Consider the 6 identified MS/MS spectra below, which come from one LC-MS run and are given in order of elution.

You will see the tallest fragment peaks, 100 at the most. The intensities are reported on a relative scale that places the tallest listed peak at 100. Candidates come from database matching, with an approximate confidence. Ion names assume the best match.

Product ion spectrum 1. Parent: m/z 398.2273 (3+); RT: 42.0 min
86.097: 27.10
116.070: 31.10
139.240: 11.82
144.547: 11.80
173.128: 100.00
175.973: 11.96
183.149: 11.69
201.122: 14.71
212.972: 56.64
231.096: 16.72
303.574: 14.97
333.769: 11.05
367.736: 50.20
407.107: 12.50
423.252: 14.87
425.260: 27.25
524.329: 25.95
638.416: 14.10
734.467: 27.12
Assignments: 425.260 y(3); 524.329 y(4); 734.467 y(6); 367.736 y(6) 2+; 201.122 b(2); 423.252 y(7)-H2O 2+; 173.128 a(2); 86.097 immonium L/I
Top hit: TVEEPLVHLR, probability 90%
Molecular formula: C53H89N15O16 | From protein: COMM domain-containing protein 4 (COMMD4, Q5E9V6) | Position in protein: 149-158 | Stretches of unproven order: T1-V2, P5-L6, H8-R10

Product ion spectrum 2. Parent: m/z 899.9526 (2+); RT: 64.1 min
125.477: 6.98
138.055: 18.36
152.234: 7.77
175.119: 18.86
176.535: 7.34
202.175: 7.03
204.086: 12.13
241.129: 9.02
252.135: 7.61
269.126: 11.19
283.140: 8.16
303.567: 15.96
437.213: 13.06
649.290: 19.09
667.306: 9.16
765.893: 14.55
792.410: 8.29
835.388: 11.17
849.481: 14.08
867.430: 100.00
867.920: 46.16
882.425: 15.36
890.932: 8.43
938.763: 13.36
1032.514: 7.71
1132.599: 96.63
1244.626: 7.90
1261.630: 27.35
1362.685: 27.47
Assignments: 175.119 y(1); 849.481 y(7); 1132.599 y(10); 1261.630 y(11); 1362.685 y(12); 765.893 y(14) 2+; 269.126 b(4); 437.213 b(6); 667.306 b(8); 835.388 b(10); 1244.626 y(11)-NH3; 649.290 b(8)-H2O; 241.129 a(4); 283.140 GGPA internal
Top hit: GPGGPATEPADTAFLLER, probability 90%
Molecular formula: C79H123N21O27 | From protein: ATP binding cassette subfamily D member 4 (ABCD4, A0AAA9TQG4) | Position in protein: 416-433 | Stretches of unproven order: G1-G4, P5-A6, P9-A10, T12-E17

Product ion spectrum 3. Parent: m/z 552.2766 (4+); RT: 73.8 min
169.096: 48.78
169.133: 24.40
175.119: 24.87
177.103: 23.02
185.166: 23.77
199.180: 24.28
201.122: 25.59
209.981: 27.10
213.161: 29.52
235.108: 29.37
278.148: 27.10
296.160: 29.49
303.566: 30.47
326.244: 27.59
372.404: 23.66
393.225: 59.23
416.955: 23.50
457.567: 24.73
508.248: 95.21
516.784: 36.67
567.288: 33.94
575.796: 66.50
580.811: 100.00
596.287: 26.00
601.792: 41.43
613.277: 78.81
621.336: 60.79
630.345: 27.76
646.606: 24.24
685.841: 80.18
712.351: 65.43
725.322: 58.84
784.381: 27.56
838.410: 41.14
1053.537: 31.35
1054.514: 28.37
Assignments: 175.119 y(1); 393.225 y(3); 508.248 y(4); 621.336 y(5); 1053.537 y(9); 575.796 y(10) 2+; 613.277 b(6); 712.351 b(7); 838.410 y(7)-NH3; 567.288 y(10)-NH3 2+; 169.133 a(2); 169.096 PA internal; 235.108 AY internal; 278.148 PPT-H2O internal; 296.160 PPT internal
Top hit: VPADTEVVC[+71.0371]APPTAYIDFAR, probability 90%
Molecular formula: C99H152N24O31S | From protein: Triosephosphate isomerase (TPI1, Q5E956) | Position in protein: 34-53 | Stretches of unproven order: V1-E6, V8-A10, P12-Y15, F18-A19

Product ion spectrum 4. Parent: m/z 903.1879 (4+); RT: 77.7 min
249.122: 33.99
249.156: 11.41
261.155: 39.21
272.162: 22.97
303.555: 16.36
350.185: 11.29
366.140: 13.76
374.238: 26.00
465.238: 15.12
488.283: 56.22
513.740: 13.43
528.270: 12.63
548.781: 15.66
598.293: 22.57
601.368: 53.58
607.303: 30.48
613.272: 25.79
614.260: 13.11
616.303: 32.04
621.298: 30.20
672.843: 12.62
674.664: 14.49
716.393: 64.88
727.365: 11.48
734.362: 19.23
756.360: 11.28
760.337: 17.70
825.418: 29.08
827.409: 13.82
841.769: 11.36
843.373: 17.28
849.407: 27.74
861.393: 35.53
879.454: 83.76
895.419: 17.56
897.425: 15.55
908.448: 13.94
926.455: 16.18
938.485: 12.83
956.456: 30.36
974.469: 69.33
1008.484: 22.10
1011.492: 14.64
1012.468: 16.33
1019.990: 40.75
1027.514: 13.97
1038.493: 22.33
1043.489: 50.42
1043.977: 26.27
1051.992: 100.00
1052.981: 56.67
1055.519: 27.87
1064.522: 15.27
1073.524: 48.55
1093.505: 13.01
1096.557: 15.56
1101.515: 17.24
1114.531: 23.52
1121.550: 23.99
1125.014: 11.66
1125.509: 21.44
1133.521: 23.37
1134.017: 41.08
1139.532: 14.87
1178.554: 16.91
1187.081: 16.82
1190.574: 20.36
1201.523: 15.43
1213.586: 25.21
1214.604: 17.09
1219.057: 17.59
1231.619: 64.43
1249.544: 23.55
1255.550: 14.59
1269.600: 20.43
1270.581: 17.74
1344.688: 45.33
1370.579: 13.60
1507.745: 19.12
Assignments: 261.155 y(2); 374.238 y(3); 488.283 y(4); 601.368 y(5); 716.393 y(6); 879.454 y(7); 513.740 y(8) 2+; 895.419 y(15) 2+; 1051.992 y(18) 2+; 1133.521 y(19) 2+; 249.122 b(2); 760.337 b(6); 861.393 b(7); 974.469 b(8); 1073.524 b(9); 1231.619 b(11); 616.303 b(11) 2+; 1344.688 b(12); 672.843 b(12) 2+; 1507.745 b(13); 1064.522 b(19) 2+; 350.185 y(6)-NH3 2+; 1008.484 y(8)-H2O; 1190.574 y(10)-CH4SO; 1019.990 y(18)-CH4SO 2+; 1043.489 y(18)-NH3 2+; 1101.515 y(19)-CH4SO 2+; 1125.014 y(19)-NH3 2+; 843.373 b(7)-H2O; 956.456 b(8)-H2O; 1055.519 b(9)-H2O; 528.270 b(9)-H2O 2+; 1213.586 b(11)-H2O; 607.303 b(11)-H2O 2+; 272.162 TGL internal; 613.272 PNHYT internal; 621.298 PESHGI internal; 1125.509 y(19)-NH3 2+ isotope; 1134.017 y(19) 2+ isotope
Top hit: TFPNHYTIVTGLYPESHGIIDNNM[+15.9949]YDINLNK, probability 99%
Molecular formula: C162H241N41O51S | From protein: Ectonucleotide pyrophosphatase/phosphodiesterase family member 3 (ENPP3, P15396) | Position in protein: 205-235 | Stretches of unproven order: T1-F2, P3-Y6, T10-G11, P14-S16, H17-I19, I20-N23, N30-K31

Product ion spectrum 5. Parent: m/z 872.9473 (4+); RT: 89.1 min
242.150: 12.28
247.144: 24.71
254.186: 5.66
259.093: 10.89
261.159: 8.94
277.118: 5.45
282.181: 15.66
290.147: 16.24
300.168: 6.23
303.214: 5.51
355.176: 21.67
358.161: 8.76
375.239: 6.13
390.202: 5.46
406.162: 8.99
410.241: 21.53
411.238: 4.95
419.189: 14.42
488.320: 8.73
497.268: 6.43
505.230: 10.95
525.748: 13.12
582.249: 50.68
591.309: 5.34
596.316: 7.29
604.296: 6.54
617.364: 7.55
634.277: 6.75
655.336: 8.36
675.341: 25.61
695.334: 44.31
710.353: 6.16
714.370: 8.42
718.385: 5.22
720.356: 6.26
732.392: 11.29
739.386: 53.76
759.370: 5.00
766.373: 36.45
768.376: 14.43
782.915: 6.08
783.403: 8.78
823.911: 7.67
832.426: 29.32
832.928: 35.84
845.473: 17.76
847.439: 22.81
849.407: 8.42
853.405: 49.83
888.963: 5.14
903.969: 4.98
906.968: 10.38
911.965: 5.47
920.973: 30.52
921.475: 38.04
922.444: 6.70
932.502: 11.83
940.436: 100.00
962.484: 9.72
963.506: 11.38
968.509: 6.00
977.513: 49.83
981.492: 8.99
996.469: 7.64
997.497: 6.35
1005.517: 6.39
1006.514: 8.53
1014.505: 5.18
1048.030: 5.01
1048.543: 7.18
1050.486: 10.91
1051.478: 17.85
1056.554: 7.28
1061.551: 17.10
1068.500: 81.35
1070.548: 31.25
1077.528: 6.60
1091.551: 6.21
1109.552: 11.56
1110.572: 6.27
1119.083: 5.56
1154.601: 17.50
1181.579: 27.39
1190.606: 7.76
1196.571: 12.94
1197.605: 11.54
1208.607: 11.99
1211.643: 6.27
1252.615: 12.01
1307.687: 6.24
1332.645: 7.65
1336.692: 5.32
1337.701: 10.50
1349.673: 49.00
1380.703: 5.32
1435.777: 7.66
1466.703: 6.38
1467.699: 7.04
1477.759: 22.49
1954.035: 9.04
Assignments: 290.147 y(2); 419.189 y(3); 582.249 y(4); 695.334 y(5); 766.373 y(6); 853.405 y(7); 940.436 y(8); 1068.500 y(9); 1181.579 y(10); 1252.615 y(11); 1349.673 y(12); 675.341 y(12) 2+; 768.376 y(13) 2+; 375.239 b(3); 488.320 b(4); 617.364 b(5); 732.392 b(6); 845.473 b(7); 932.502 b(8); 1336.692 b(11); 1435.777 b(12); 718.385 b(12) 2+; 782.915 b(13) 2+; 847.439 b(14) 2+; 920.973 b(15) 2+; 1954.035 b(16); 977.513 b(16) 2+; 1070.548 b(17) 2+; 1119.083 b(18) 2+; 1154.601 b(19) 2+; 1050.486 y(9)-H2O; 1051.478 y(9)-NH3; 525.748 y(9)-H2O 2+; 1332.645 y(12)-NH3; 759.370 y(13)-H2O 2+; 714.370 b(6)-H2O; 911.965 b(15)-H2O 2+; 968.509 b(16)-H2O 2+; 1061.551 b(17)-H2O 2+; 1110.572 b(18)-NH3 2+; 242.150 IQ internal; 247.144 VF internal; 259.093 EE internal; 261.159 FI internal; 277.118 EF internal; 282.181 PAI internal; 300.168 IW internal; 355.176 WPA internal; 358.161 IED internal; 390.202 FIE internal; 406.162 EEF internal; 410.241 PAIQ internal; 497.268 PAIQS internal; 505.230 FIED internal; 921.475 b(15) 2+ isotope
Top hit: KVFIEDISKEFVEEFIWPAIQSSALYEDR, probability 99%
Molecular formula: C163H242N36O49 | From protein: Argininosuccinate synthase (ASS1, P14568) | Position in protein: 58-86 | Stretches of unproven order: K1-F3, K9-F11, D28-R29

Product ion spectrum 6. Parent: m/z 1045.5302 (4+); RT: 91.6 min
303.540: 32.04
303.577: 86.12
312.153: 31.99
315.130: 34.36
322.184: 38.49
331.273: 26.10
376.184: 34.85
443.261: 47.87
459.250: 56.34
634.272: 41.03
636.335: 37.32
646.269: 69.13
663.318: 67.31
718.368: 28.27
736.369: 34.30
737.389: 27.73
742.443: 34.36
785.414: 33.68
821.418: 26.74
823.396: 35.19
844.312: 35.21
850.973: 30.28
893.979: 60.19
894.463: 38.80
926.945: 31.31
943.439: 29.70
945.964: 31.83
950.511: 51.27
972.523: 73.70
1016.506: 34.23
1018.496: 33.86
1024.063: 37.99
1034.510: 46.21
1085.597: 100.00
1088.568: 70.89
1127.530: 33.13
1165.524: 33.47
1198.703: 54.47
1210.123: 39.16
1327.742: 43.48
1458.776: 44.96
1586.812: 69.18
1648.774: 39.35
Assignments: 322.184 y(2); 459.250 y(3); 742.443 y(6); 972.523 y(8); 1085.597 y(9); 1198.703 y(10); 1327.742 y(11); 1458.776 y(12); 1586.812 y(13); 893.979 y(15) 2+; 950.511 y(16) 2+; 1024.063 y(17) 2+; 1088.568 y(18) 2+; 663.318 b(6); 1648.774 b(16); 785.414 y(13)-NH3 2+
Top hit: VEMFGVTGPGLEQSSELLEEFLSLQMEILTELGLHFR, probability 90%
Molecular formula: C188H296N44O59S2 | From protein: Serine--tRNA ligase, mitochondrial (SARS2, Q9N0F3) | Position in protein: 351-387 | Stretches of unproven order: V1-V6, T7-E16, L17-E19, S23-L24, T30-E31, L32-L34, F36-R37

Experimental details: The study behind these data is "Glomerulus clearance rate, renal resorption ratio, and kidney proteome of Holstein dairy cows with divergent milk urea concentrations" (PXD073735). The material is from Bos taurus. Protein cleavage by trypsin. Run on Q Exactive HF.